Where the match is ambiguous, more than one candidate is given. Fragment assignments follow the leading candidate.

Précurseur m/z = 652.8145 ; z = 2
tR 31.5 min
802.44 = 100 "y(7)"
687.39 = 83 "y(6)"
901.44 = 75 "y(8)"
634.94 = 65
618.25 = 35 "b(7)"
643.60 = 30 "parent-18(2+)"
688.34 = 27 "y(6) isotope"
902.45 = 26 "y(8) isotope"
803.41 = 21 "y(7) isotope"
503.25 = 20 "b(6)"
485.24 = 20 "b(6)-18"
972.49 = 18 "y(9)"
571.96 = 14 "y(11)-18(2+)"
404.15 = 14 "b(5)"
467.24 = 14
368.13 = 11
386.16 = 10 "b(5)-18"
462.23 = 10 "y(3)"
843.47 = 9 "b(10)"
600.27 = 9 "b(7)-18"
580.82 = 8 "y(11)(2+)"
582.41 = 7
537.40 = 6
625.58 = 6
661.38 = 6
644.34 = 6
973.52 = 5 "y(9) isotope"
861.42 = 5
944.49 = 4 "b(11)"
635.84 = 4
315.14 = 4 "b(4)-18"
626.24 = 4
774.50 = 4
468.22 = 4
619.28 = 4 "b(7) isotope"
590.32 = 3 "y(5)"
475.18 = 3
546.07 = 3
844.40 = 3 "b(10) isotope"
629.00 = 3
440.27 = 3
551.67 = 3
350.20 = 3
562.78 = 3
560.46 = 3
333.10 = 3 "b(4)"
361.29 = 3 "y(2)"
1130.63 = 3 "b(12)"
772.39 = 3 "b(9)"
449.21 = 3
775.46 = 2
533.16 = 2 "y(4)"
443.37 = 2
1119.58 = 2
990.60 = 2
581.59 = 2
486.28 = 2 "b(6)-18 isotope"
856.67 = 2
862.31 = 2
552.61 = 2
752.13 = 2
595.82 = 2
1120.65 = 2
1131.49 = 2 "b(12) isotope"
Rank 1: GSSTAVDPGATWR - high, 99%
Chemical formula: C55H85N17O20 | Calculated monoisotopic mass: 1303.6157 Da | Matched intensity: 75% | Backbone bonds with an ion: 10 of 12 | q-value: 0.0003 | Neutral mass: 1303.614 Da

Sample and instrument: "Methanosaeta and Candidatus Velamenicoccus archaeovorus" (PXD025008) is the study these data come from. Recorded for this sample: run type: fraction series; organism: Methanosaeta and Candidatus Velamenicoccus archaeovorus (enrichment culture); material: cells; medium: methanogenic medium with limonene as carbon source; fraction: gel slice 02. The protease here was trypsin. Spectra were acquired by CID fragmentation; the instrument was LTQ Orbitrap Velos. Fragment masses are of low resolution, good to about 0.5 m/z.